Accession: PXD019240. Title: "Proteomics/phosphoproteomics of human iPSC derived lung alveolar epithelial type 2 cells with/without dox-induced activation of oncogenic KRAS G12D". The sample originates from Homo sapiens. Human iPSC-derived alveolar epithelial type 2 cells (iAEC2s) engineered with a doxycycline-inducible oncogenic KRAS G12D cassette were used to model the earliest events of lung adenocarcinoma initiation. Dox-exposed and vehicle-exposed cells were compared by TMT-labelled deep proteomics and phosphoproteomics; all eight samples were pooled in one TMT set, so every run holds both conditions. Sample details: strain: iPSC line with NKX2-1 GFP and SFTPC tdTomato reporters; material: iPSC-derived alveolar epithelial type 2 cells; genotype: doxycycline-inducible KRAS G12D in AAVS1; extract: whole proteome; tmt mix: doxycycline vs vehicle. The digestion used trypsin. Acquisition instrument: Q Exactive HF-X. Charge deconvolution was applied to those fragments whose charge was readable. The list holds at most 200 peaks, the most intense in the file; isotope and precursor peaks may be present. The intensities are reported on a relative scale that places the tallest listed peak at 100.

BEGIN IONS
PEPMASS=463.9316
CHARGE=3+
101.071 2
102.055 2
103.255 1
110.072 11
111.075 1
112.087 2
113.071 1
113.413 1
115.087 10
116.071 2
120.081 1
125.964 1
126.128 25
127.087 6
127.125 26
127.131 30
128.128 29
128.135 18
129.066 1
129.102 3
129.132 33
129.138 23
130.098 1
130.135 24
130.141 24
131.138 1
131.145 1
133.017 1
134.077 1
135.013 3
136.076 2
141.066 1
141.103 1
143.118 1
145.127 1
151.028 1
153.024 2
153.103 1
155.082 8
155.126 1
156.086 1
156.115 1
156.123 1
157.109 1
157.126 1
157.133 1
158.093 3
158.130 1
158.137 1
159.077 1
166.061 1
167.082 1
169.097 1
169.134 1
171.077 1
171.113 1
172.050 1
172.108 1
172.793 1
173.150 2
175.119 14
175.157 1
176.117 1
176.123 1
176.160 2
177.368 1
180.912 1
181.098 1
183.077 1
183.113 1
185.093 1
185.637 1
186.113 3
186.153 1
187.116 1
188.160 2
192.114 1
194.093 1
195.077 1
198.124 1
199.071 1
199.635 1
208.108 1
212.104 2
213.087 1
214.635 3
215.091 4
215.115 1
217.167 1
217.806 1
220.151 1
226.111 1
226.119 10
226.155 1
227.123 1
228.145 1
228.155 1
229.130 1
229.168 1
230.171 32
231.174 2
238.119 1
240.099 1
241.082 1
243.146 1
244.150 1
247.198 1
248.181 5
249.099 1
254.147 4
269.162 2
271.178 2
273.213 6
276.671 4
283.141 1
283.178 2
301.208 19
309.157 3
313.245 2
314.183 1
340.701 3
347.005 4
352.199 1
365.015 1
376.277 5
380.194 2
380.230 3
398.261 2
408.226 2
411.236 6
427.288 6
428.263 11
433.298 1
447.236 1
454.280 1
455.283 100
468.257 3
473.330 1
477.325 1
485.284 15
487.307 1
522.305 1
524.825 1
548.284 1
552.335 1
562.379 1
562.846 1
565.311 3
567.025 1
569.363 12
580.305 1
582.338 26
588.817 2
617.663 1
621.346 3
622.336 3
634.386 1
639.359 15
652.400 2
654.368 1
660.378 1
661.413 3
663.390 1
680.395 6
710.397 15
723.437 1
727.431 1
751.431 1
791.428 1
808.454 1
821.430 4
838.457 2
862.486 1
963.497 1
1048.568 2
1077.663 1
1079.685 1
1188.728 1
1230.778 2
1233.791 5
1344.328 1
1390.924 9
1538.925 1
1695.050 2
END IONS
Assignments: 175.119 y1 +R; 428.263 y4 +PGV; 214.635 y4^2; 485.284 y5 +G; 243.146 y5^2; 582.338 y6 +P; 639.359 y7 +G; 710.397 y8 +A; 838.457 y9 +Q; 468.257 y10^2 +P; 301.208 b1 +(tmt)-A; 398.261 b2 +P; 455.283 b3 +G; 552.335 b4 +P; 680.395 b5 +Q; 751.431 b6 +A; 808.454 b7 +G; 157.109 y1-H2O; 158.093 y1-NH3; 314.183 y3-NH3; 411.236 y4-NH3; 565.311 y6-NH3; 622.336 y7-NH3; 821.430 y9-NH3; 791.428 b7-NH3; 273.213 a1; 427.288 a3; 652.400 a5; 723.437 a6; 127.087 int(PG-CO); 129.066 int(AG); 155.082 int(PG); 198.124 int(PQ-CO); 212.104 int(GPG); 226.119 int(PQ); 283.141 int(GPQ); 309.157 int(GPGP); 380.194 int(PGPQ); 408.226 int(PGPGV); 101.071 imm Q; 112.087 imm R-NH3; 230.171 intact tag; 126.128 reporter ion; 127.125 reporter ion; 127.131 reporter ion; 128.128 reporter ion; 128.135 reporter ion; 129.132 reporter ion; 129.138 reporter ion; 130.135 reporter ion; 130.141 reporter ion; 131.138 reporter ion; 131.145 reporter ion; 156.086 int(PG) iso1; 176.123 y1 iso1; 227.123 int(PQ) iso1; 231.174 intact tag iso1
Proposed peptides:
1. (tmt)-APGPQAGPGPGVR - 99%
PTMs: a TMT 6/10/11-plex tag on the N-terminus
Formula: C58[13C]4H101N18[15N]O17
Monoisotopic mass: 1388.7727 Da
Share of listed intensity explained: 77%
Cleavages seen: 10 of 12
From protein: Wolframin (WFS1, O76024)
Neutral mass: 1388.773 Da